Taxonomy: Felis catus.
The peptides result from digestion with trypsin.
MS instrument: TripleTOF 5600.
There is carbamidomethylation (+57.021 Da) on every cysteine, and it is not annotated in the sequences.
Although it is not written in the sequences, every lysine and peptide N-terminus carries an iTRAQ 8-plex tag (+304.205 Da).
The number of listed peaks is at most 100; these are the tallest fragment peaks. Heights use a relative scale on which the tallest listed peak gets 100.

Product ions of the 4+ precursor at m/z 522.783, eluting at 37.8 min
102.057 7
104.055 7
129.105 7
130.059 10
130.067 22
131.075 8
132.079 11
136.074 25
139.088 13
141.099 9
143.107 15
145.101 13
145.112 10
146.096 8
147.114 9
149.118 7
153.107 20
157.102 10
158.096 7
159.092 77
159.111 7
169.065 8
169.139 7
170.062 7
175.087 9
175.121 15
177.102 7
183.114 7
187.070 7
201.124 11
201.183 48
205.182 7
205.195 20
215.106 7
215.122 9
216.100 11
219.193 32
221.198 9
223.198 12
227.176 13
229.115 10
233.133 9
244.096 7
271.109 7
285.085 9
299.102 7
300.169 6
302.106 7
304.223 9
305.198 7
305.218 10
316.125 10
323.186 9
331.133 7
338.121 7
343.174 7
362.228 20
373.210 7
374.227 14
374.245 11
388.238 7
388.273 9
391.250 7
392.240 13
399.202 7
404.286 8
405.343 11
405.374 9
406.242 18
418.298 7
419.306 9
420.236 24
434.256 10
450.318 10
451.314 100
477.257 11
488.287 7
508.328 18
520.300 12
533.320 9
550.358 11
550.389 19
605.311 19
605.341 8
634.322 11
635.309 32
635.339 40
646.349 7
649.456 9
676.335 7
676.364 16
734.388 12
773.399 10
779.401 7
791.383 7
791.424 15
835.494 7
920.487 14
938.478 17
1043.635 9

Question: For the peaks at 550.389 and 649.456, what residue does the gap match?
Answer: The gap equals 99.067 and corresponds to valine (V), which has a residue mass of 99.068.

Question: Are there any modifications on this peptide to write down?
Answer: No, nothing to report.

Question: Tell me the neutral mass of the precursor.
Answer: By the relation M = (m/z − 1.00728) × 4, M is 2087.103 Da.

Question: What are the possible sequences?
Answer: SQDVGFWEGEVVK - 99%

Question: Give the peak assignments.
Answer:
159.092  imm(W)
392.240  b1
451.314  y1
520.300  b2
550.389  y2
635.339  b3
649.456  y3
734.388  b4
773.399  b5-H2O
791.424  b5
920.487  b6-H2O
938.478  b6